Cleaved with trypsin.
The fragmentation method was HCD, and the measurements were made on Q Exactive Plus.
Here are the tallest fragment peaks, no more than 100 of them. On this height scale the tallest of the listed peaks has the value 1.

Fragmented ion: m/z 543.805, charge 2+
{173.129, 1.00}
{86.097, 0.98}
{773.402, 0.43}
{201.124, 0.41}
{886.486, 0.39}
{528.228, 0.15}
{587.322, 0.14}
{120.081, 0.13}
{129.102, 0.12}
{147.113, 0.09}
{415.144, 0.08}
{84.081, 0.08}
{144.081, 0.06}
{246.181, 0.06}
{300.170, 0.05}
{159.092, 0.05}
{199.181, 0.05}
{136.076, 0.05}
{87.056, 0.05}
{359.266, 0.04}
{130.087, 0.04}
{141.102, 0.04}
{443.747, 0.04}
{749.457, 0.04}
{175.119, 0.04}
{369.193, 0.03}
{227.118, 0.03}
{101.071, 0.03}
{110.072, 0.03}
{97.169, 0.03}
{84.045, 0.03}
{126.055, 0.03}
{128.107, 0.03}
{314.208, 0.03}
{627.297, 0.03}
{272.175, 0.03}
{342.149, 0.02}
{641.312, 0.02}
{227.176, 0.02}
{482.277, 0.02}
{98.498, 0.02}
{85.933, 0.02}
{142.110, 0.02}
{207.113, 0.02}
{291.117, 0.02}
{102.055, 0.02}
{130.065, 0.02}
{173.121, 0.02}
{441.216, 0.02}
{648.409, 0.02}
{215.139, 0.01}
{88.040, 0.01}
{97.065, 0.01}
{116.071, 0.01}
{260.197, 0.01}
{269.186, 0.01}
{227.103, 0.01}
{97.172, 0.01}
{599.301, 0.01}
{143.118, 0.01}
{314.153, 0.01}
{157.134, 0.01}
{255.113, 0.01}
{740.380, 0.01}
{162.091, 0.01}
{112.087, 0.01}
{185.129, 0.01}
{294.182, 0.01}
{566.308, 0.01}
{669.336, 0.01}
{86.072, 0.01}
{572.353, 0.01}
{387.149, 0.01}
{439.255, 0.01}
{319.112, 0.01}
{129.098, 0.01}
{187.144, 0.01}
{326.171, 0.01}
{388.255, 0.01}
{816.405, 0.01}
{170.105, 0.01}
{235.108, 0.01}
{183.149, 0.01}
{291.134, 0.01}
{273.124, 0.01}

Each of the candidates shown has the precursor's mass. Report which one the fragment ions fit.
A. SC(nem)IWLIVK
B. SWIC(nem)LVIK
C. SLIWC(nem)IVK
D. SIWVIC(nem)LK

C: SLIWC(nem)IVK.

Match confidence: 99%
Annotation:
immonium K-NH3 84.081
immonium L/I 86.097
y(1)-H2O+ 129.102
y(1)-NH3+ 130.087
y(1)+ 147.113
immonium W 159.092
a(2)+ 173.129
internal LI-CO 199.181
b(2)+ 201.124
internal LI 227.176
y(2)+ 246.181
internal IW-CO 272.175
internal IW 300.170
internal C(nem)I-CO 314.153
b(3)+ 314.208
internal C(nem)I 342.149
y(3)+ 359.266
internal WC(nem)-CO 387.149
internal WC(nem) 415.144
internal C(nem)IV 441.216
y(6)++ 443.747
b(4)-H2O+ 482.277
internal IWC(nem) 528.228
y(4)+ 587.322
internal WC(nem)IV 627.297
internal LIWC(nem) 641.312
y(5)+ 773.402
y(6)+ 886.486